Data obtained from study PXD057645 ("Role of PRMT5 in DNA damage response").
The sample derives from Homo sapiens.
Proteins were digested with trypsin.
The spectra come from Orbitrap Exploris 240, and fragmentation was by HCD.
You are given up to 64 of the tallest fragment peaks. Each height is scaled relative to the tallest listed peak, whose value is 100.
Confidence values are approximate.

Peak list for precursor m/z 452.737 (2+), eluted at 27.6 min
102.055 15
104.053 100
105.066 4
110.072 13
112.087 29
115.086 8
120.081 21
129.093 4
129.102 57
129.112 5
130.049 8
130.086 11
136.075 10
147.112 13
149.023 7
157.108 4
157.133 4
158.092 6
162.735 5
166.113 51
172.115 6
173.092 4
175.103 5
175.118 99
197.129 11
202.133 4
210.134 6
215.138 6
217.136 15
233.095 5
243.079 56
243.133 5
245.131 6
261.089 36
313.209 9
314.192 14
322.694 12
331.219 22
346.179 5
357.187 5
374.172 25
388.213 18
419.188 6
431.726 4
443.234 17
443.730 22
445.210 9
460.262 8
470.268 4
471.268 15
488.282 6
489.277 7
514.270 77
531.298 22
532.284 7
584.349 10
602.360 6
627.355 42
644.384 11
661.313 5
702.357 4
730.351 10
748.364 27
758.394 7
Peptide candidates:
1) [Acetyl]-SMLAERR (near certain, 99%)
Molecular formula: C36H65N13O12S | Calculated monoisotopic mass: 903.4596 Da | Matched intensity: 68% | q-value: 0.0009 | From protein: PIN2/TERF1-interacting telomerase inhibitor 1 (PINX1, Q96BK5) | Species: Homo sapiens | Order taken from the database: none
Fragment matches:
ion	m/z
Imm-M	104.053
y(1)	175.118
y(4)-NH3	514.270
b(2)-H2O	243.079
y(5)-NH3	627.355
b(2)	261.089
Imm-R-NH3	112.087
b(3)	374.172
y(2)	331.219
precursor-H2O(2+)	443.730
y(4)	531.298
y(6)(2+)	388.213
y(3)-NH3	443.234
a(1)	102.055
internal-ML-CO	217.136
y(2)-NH3	314.192
y(5)(2+)	322.694
y(5)	644.384
b(6)	730.351
y(2)-H2O	313.209
b(4)	445.210
b(1)	130.049
y(3)	460.262
y(6)-NH3	758.394
internal-ML	245.131
y(1)-NH3	158.092
a(2)	233.095
a(3)	346.179
internal-AER	357.187
Imm-R	129.112
y(1)-H2O	157.108
internal-LAER	470.268
a(6)	702.357